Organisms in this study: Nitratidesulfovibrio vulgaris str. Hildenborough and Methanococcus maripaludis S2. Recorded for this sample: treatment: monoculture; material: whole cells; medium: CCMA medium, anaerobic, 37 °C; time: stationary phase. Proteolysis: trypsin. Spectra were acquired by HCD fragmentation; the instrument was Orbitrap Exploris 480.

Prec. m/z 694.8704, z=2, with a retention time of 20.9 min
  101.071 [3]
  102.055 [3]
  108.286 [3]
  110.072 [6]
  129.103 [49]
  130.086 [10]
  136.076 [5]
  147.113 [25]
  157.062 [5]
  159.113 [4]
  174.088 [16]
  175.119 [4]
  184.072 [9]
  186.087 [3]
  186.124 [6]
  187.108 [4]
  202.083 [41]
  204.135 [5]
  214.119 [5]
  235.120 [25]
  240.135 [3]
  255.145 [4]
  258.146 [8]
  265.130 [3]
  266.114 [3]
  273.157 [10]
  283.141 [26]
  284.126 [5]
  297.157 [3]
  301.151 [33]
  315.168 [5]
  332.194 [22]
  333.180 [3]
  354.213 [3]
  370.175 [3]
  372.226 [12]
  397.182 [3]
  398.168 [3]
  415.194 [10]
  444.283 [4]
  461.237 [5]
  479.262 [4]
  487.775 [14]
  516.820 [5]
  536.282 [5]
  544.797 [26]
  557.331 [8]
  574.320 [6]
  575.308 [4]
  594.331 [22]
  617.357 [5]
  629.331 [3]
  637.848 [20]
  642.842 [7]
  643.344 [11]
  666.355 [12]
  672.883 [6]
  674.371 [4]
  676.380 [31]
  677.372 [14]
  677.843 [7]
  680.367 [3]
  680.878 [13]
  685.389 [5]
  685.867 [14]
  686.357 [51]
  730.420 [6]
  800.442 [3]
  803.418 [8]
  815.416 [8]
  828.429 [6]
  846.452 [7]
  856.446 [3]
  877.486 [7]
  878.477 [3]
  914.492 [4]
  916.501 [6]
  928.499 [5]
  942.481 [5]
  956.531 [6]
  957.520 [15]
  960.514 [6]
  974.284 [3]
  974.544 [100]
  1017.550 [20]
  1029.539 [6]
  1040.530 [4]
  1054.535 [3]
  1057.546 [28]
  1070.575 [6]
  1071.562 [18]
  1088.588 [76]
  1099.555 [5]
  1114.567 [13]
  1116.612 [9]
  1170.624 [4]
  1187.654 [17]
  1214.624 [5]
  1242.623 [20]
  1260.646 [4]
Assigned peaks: 147.113 y1 +K, 332.194 y3 +GQ, 461.237 y4 +E, 574.320 y5 +L, 730.420 y6 +R, 877.486 y7 +F, 974.544 y8 +P, 487.775 y8^2+, 1088.588 y9 +N, 544.797 y9^2+, 1187.654 y10 +V, 594.331 y10^2+, 637.848 y11^2+ +S, 202.083 b2 +NS, 301.151 b3 +V, 415.194 b4 +N, 815.416 b7 +PFR, 928.499 b8 +L, 1057.546 b9 +E, 1114.567 b10 +G, 1242.623 b11 +Q, 129.103 y1-H2O, 130.086 y1-NH3, 258.146 y2-NH3, 315.168 y3-NH3, 956.531 y8-H2O, 957.520 y8-NH3, 479.262 y8-NH3^2+, 1070.575 y9-H2O, 1071.562 y9-NH3, 536.282 y9-NH3^2+, 1170.624 y10-NH3, 629.331 y11-NH3^2+, 184.072 b2-H2O, 283.141 b3-H2O, 284.126 b3-NH3, 397.182 b4-H2O, 398.168 b4-NH3, 174.088 a2, 273.157 a3, 1214.624 a11, 685.867 precursor-H2O^2+, 686.357 precursor-NH3^2+, 159.113 internal-SV-CO, 186.087 internal-GQ, 186.124 internal-VN-CO, 187.108 internal-SV, 214.119 internal-VN, 101.071 immonium Q, 102.055 immonium E
Rank 1: NSVNPFRLEGQK (confidence 0.99)
Modified residues: none; Chemical formula: C60H97N19O19; Precursor mass error: +3.9 ppm; Matched intensity: 71%; Bond coverage: 11 of 11; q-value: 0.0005; Source protein: Threonine synthase (thrC, Q6M0Y3); Protein's organism: Methanococcus maripaludis; Cleavage: one end was not made by the enzyme; Order not shown by the fragments: none